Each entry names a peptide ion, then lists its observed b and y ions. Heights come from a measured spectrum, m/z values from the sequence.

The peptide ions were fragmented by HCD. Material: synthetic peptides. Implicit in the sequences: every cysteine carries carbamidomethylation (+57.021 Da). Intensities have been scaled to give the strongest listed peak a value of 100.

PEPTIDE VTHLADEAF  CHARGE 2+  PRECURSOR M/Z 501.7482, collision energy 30
166.0863 / 100% "y1"
201.1234 / 2% "b2"
237.1234 / 17% "y2"
319.1689 / 2% "b6 2+"
338.1823 / 16% "b3"
383.6901 / 5% "b7 2+"
451.2664 / 14% "b4"
522.3035 / 13% "b5"
637.3304 / 20% "b6"
766.3730 / 42% "b7"
837.4101 / 32% "b8"

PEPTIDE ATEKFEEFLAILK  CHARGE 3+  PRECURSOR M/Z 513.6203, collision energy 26
147.1128 / 19% "y1"
173.0921 / 37% "b2"
222.6627 / 2% "y4 2+"
260.1969 / 36% "y2"
279.2047 / 11% "y5 2+"
352.7389 / 12% "y6 2+"
353.6740 / 5% "b6 2+"
373.2809 / 23% "y3"
418.1953 / 9% "b7 2+"
430.2296 / 3% "b4"
444.3181 / 100% "y4"
491.7295 / 5% "b8 2+"
548.2715 / 3% "b9 2+"
557.4021 / 73% "y5"
577.2980 / 6% "b5"
583.7900 / 2% "b10 2+"
619.3632 / 26% "y10 2+"
683.8845 / 84% "y11 2+"
704.4705 / 49% "y6"
706.3406 / 20% "b6"
734.4083 / 76% "y12 2+"
833.5131 / 19% "y7"
835.3832 / 55% "b7"
962.5557 / 11% "y8"
982.4517 / 32% "b8"
1095.5356 / 2% "b9"
1109.6241 / 22% "y9"
1166.5729 / 3% "b10"
1237.7191 / 1% "y10"

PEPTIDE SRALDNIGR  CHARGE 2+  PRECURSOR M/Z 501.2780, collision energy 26
175.1190 / 15% "y1"
232.1404 / 3% "y2"
244.1404 / 9% "b2"
315.1775 / 2% "b3"
345.2245 / 2% "y3"
459.2674 / 100% "y4"
543.2885 / 98% "b5"
574.2944 / 15% "y5"
657.3315 / 14% "b6"
687.3784 / 12% "y6"
758.4155 / 47% "y7"
770.4155 / 16% "b7"
827.4370 / 21% "b8"

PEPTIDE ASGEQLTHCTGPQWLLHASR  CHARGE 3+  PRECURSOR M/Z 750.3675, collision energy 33
159.0764 / 16% "b2"
175.1190 / 15% "y1"
216.0979 / 2% "b3"
235.6271 / 22% "y4 2+"
262.1510 / 12% "y2"
292.1692 / 17% "y5 2+"
333.1881 / 34% "y3"
345.1405 / 8% "b4"
348.7112 / 7% "y6 2+"
441.7509 / 4% "y7 2+"
470.2470 / 77% "y4"
473.1991 / 7% "b5"
554.3065 / 16% "y9 2+"
582.8173 / 8% "y10 2+"
583.3311 / 100% "y5"
620.2748 / 2% "b12 2+"
684.3041 / 10% "b13 2+"
687.3308 / 2% "b7"
696.4152 / 61% "y6"
713.3564 / 10% "y12 2+"
777.3437 / 11% "b14 2+"
781.8859 / 20% "y13 2+"
824.3897 / 8% "b8"
832.4097 / 23% "y14 2+"
882.4944 / 60% "y7"
888.9518 / 7% "y15 2+"
952.9810 / 3% "y16 2+"
984.4203 / 9% "b9"
1010.5530 / 8% "y8"
1017.5023 / 3% "y17 2+"
1046.0131 / 13% "y18 2+"
1085.4680 / 8% "b10"
1089.5291 / 4% "y19 2+"
1142.4895 / 20% "b11"
1164.6272 / 15% "y10"
1265.6749 / 11% "y11"
1367.6008 / 9% "b13"
1425.7056 / 7% "y12"

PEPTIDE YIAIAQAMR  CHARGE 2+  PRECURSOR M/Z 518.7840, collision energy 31
175.1190 / 4% "y1"
277.1547 / 23% "b2"
306.1594 / 2% "y2"
348.1918 / 13% "b3"
377.1966 / 3% "y3"
505.2551 / 8% "y4"
576.2922 / 33% "y5"
689.3763 / 22% "y6"
760.4134 / 100% "y7"
873.4975 / 5% "y8"

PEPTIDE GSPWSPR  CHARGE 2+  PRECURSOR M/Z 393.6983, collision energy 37
145.0608 / 9% "b2"
175.1190 / 37% "y1"
272.1717 / 19% "y2"
321.6715 / 9% "y5 2+"
359.2037 / 55% "y3"
545.2831 / 100% "y4"
642.3358 / 20% "y5"

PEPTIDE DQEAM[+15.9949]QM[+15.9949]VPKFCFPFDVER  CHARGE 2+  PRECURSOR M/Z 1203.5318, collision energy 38
175.1190 / 38% "y1"
244.0928 / 45% "b2"
304.1616 / 11% "y2"
373.1354 / 45% "b3"
403.2299 / 78% "y3"
444.1725 / 37% "b4"
518.2569 / 11% "y4"
591.2079 / 13% "b5"
665.3253 / 6% "y5"
719.2665 / 8% "b6"
721.3503 / 21% "y11 2+"
762.3781 / 60% "y6"
909.4465 / 24% "y7"
1069.4772 / 29% "y8"
1216.5455 / 29% "y9"
1344.6405 / 8% "y10"
1441.6932 / 100% "y11"
1540.7617 / 8% "y12"

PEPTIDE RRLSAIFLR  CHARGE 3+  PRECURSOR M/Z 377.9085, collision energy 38
157.1084 / 27% "b2 2+"
175.1190 / 97% "y1"
213.6504 / 1% "b3 2+"
218.1394 / 3% "y3 2+"
257.1664 / 9% "b4 2+"
288.2030 / 33% "y2"
292.6850 / 33% "b5 2+"
313.2095 / 3% "b2"
349.2270 / 40% "b6 2+"
422.7612 / 25% "b7 2+"
426.2935 / 3% "b3"
435.2714 / 100% "y3"
479.3033 / 8% "b8 2+"
488.3085 / 5% "y8 2+"
513.3256 / 4% "b4"
548.3555 / 33% "y4"
584.3627 / 10% "b5"
619.3926 / 16% "y5"
697.4468 / 14% "b6"
706.4246 / 13% "y6"
819.5087 / 7% "y7"
844.5152 / 4% "b7"

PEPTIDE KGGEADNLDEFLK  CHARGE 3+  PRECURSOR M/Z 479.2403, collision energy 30
147.1128 / 21% "y1"
243.1452 / 2% "b3"
260.1969 / 18% "y2"
326.1711 / 2% "y5 2+"
336.6510 / 4% "b7 2+"
372.1878 / 2% "b4"
382.7131 / 7% "y6 2+"
407.2653 / 17% "y3"
443.2249 / 2% "b5"
536.3079 / 31% "y4"
558.2518 / 14% "b6"
651.3348 / 100% "y5"
672.2947 / 86% "b7"
764.4189 / 29% "y6"
785.3788 / 4% "b8"
900.4058 / 3% "b9"
1029.4484 / 3% "b10"
1176.5167 / 1% "b11"

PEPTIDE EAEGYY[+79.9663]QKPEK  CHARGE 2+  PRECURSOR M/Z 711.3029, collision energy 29
147.1128 / 17% "y1"
201.0870 / 28% "b2"
276.1554 / 7% "y2"
330.1296 / 12% "b3"
373.2082 / 91% "y3"
387.1510 / 1% "b4"
436.6993 / 8% "y6 2+"
501.3031 / 26% "y4"
518.2310 / 21% "y7 2+"
546.7417 / 100% "y8 2+"
550.2144 / 2% "b5"
611.2630 / 54% "y9 2+"
629.3617 / 20% "y5"
646.7816 / 32% "y10 2+"
793.2440 / 2% "b6"
872.3914 / 84% "y6"
1035.4547 / 30% "y7"
1049.3976 / 6% "b8"
1092.4762 / 93% "y8"
1221.5188 / 16% "y9"
1275.4929 / 7% "b10"

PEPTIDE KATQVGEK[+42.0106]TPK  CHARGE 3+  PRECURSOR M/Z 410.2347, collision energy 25
147.1128 / 5% "y1"
200.1394 / 3% "b2"
215.1264 / 6% "b4 2+"
244.1656 / 21% "y2"
258.1630 / 4% "y4 2+"
264.6606 / 4% "b5 2+"
293.1714 / 3% "b6 2+"
301.1870 / 4% "b3"
322.6843 / 2% "y5 2+"
345.2133 / 10% "y3"
351.1951 / 11% "y6 2+"
429.2456 / 67% "b4"
493.2693 / 2% "b9 2+"
515.3188 / 30% "y4"
528.3140 / 15% "b5"
541.7957 / 1% "b10 2+"
585.3355 / 5% "b6"
644.3614 / 26% "y5"
701.3828 / 100% "y6"
714.3781 / 3% "b7"
800.4512 / 7% "y7"